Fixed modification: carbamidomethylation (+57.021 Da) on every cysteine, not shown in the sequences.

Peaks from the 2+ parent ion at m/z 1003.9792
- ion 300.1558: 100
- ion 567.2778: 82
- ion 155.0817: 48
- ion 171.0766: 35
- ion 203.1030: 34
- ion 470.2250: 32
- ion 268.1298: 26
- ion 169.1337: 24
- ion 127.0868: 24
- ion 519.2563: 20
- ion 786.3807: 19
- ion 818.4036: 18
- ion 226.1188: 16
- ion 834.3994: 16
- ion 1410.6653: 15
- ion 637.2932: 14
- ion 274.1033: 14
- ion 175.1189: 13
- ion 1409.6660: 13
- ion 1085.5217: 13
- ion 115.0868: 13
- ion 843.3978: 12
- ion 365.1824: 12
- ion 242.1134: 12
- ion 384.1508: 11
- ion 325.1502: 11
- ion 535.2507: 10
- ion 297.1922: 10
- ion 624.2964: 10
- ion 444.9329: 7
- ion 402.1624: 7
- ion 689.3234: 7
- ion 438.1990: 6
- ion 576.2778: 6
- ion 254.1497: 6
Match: unidentified
Observed mass: 2005.944 Da

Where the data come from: Material from Homo sapiens was analysed. The sample: material: anterior tibialis tendon; extract: fascicle (laser capture). The protein sample was treated with trypsin for digestion. These spectra were measured on Q Exactive.